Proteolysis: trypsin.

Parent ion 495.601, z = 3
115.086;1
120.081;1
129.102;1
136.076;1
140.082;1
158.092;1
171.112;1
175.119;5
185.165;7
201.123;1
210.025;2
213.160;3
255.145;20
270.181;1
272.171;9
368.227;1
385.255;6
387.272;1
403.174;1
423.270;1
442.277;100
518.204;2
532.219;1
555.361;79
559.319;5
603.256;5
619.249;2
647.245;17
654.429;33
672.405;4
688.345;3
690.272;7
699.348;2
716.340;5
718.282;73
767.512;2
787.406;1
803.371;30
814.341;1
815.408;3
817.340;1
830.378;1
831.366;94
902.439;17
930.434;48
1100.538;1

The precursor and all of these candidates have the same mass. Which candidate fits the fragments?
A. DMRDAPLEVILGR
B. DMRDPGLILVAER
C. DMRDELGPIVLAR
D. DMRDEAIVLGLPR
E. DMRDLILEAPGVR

Answer: D (DMRDEAIVLGLPR). Matched b and y ion counts: 3 for A, 3 for B, 5 for C, 14 for D and 3 for E.

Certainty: firm
Assigned peaks: 175.119: y1 | 272.171: y2 | 385.255: y3 | 442.277: y4 | 555.361: y5 | 654.429: y6 | 767.512: y7 | 403.174: b3 | 518.204: b4 | 647.245: b5 | 718.282: b6 | 831.366: b7 | 930.434: b8 | 1100.538: b10 | 158.092: y1-NH3 | 255.145: y2-NH3 | 368.227: y3-NH3 | 814.341: b7-NH3 | 619.249: a5 | 803.371: a7 | 902.439: a8 | 171.112: int(LG) | 185.165: int(IV-CO) | 213.160: int(IV) | 270.181: int(VLG) | 532.219: int(MRDE)